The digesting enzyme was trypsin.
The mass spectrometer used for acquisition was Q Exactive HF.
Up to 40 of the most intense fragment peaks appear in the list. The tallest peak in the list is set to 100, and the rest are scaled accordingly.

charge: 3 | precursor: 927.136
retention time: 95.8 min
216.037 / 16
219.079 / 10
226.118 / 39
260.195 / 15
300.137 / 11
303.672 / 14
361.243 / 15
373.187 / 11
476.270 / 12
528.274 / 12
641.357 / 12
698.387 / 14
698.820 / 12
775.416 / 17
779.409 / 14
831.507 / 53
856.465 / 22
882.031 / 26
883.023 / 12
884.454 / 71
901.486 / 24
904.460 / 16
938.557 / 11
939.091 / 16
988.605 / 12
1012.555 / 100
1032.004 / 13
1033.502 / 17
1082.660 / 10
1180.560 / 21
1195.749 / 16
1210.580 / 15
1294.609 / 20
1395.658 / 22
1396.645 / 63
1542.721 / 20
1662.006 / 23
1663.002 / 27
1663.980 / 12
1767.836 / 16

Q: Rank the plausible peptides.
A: LREELGWKPQFTNFEEGLEDTIK, probability 99%

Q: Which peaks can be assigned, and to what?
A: 226.118 [PQ internal], 260.195 [y(2)], 361.243 [y(3)], 373.187 [PQF internal], 476.270 [y(4)], 528.274 [b(4)], 641.357 [b(5)], 698.387 [b(6)], 775.416 [y(7)], 856.465 [a(7)], 884.454 [b(7)], 904.460 [y(8)], 1012.555 [b(8)], 1033.502 [y(9)], 1180.560 [y(10)], 1294.609 [y(11)], 1395.658 [y(12)], 1542.721 [y(13)], 1767.836 [y(15)]

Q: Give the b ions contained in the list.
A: b4, b5, b6, b7 and b8.

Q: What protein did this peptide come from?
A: dTDP-glucose 4,6-dehydratase (rmlB, P95780), residues 298 to 320.

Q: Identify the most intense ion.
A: m/z 1012.555 is identified as b(8), representing the first 8 residues (LREELGWK), charge 1+.